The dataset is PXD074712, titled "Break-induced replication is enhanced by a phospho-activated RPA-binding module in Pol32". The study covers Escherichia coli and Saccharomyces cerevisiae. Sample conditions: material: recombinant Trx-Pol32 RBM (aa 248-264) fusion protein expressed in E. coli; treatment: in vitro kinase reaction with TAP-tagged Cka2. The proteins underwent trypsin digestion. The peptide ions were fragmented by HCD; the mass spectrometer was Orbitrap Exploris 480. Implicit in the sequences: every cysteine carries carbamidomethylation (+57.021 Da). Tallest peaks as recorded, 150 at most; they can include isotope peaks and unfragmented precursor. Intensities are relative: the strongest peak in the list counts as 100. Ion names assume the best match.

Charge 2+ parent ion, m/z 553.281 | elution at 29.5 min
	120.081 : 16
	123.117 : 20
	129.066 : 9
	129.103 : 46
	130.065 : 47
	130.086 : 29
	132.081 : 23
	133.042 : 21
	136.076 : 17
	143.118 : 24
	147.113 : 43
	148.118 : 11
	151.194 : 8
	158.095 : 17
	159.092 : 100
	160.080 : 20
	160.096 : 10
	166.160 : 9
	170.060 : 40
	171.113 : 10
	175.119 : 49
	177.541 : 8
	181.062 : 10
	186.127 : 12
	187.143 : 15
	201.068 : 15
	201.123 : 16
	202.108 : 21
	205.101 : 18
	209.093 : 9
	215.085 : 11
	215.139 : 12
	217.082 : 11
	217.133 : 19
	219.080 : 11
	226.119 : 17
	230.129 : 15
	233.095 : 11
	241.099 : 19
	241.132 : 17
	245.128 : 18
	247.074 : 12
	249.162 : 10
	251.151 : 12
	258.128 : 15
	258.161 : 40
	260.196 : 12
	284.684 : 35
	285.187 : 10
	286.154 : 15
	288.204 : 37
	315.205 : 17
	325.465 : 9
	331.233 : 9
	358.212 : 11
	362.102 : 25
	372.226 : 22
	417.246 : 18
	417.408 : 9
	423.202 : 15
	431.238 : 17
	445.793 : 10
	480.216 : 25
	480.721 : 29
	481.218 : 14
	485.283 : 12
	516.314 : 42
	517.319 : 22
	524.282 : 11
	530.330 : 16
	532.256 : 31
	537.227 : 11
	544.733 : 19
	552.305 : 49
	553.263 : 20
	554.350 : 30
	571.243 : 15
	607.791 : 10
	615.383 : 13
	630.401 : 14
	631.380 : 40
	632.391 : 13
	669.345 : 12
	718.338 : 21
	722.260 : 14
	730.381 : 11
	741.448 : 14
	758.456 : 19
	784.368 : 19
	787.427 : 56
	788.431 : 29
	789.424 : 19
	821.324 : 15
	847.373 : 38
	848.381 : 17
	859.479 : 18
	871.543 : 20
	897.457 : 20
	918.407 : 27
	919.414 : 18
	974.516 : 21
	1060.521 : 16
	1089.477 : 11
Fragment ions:
* 129.103 = y_1-H2O
* 130.086 = y_1-NH3
* 147.113 = y_1
* 148.118 = y_1+i
* 219.080 = a_2
* 247.074 = b_2
* 260.196 = y_2
* 331.233 = y_3
* 362.102 = b_3
* 530.330 = y_5
* 631.380 = y_6
* 859.479 = y_8
* 974.516 = y_9
Putative peptide: MDDLTAQALK 90%
PTMs: none; Bond coverage: 8 of 9; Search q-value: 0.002; Taxon: Escherichia coli; Measured neutral mass: 1104.547 Da; Order not fixed by the main ion series: A6-Q7
Probable second peptide in the scan: LHVHDENNECGIGDVVEIR, charge 4, m/z 552.01; its peaks: y_1 175.119, b_2 251.151, y_2 288.204, y_3 417.246, y_4 516.314, y_5 615.383, y_7 787.427